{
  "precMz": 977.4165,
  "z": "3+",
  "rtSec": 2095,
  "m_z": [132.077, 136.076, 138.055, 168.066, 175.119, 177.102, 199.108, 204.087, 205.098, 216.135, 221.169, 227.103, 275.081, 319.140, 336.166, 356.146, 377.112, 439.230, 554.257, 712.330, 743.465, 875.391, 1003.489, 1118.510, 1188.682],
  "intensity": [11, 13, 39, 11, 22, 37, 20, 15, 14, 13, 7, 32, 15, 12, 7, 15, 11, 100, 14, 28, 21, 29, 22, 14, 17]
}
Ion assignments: 439.230 y3 | 177.102 a2 | 227.103 int PE | 875.391 y7 | 712.330 y6 | 175.119 y1 | 1003.489 y8 | 199.108 int PE-CO | 275.081 int NC(+57.02) | 356.146 int EPE | 205.098 b2 | 554.257 y4 | 1118.510 y9 | 136.076 imm(Y) | 216.135 int SK | 319.140 b3 | 377.112 int C(+57.02)ES
Best hit: GFNC(+57.02)ESKPEPEETC(+57.02)FDKYTGN(+0.98)TYR (0.90)
Molecular formula: C125H180N32O46S2
Calculated monoisotopic mass: 2929.2171 Da
Backbone bonds with an ion: 9 of 23
Organism: Equus caballus
Neutral mass: 2929.228 Da

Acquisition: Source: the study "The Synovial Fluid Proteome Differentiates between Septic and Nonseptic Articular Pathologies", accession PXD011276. Species sampled: Equus caballus. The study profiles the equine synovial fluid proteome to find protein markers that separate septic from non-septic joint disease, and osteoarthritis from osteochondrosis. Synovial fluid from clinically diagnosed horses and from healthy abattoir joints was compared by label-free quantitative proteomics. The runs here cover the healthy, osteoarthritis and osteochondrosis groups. Proteins were cut into peptides with trypsin. Source instrument: Q Exactive.